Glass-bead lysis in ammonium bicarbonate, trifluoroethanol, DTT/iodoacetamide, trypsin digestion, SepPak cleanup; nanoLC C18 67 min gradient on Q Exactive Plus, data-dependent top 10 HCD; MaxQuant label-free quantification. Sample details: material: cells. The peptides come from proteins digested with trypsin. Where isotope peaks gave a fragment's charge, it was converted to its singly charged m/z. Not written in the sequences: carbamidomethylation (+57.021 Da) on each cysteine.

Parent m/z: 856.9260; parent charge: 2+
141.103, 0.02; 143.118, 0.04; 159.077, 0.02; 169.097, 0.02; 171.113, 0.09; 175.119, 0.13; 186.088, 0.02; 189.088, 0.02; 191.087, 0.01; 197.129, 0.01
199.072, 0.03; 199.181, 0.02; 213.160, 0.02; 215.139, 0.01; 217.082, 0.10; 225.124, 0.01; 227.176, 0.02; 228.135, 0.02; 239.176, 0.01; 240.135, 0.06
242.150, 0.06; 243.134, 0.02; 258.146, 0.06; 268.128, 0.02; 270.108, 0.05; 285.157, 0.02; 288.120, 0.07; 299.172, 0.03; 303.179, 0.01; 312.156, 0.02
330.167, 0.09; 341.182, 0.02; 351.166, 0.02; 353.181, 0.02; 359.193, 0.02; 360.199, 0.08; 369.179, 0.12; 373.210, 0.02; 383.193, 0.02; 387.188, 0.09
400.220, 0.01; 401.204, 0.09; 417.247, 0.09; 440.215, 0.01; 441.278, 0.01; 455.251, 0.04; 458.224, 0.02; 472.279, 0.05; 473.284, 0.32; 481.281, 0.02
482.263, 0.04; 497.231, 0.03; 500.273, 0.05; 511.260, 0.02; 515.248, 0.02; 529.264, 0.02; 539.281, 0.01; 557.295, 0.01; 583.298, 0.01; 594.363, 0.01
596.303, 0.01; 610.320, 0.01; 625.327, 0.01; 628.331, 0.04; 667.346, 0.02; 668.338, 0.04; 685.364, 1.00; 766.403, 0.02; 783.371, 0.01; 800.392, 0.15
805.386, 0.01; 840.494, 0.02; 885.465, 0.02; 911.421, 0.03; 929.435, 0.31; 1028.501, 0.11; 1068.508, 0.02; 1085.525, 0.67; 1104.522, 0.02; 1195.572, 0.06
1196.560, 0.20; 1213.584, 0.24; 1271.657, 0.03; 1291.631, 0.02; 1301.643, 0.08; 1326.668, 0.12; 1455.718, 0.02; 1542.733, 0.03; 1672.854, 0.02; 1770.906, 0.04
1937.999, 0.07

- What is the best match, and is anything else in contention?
  VASELQGVEDPDLGQR
Posterior probability: 99%

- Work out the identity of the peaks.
  a2 (143.118); int AS (159.077); b2 (171.113); y1 (175.119); int QG (186.088); int SE-CO (189.088); int SE-H2O (199.072); int EL-CO (215.139); int SE (217.082); int EL-H2O (225.124); b3-H2O (240.135); int LQ (242.150); int EL (243.134); b3 (258.146); int ASE-H2O (270.108); int QGV (285.157); int ASE (288.120); int LQG (299.172); y2 (303.179); int SEL-H2O (312.156); int SEL (330.167); a4 (359.193); y3 (360.199); b4-H2O (369.179); int PDLG (383.193); b4 (387.188); int ASEL (401.204); int SELQ (458.224); a5 (472.279); y4 (473.284); b5-H2O (482.263); b5 (500.273); b6-H2O (610.320); b6 (628.331); b7-H2O (667.346); y7-NH3 (783.371); y7 (800.392); y8-H2O (911.421); y8 (929.435); b10 (1028.501); y10-NH3 (1068.508); y10 (1085.525); y11-H2O (1195.572); y11-NH3 (1196.560); y11 (1213.584); y12 (1326.668); y13 (1455.718); y14 (1542.733)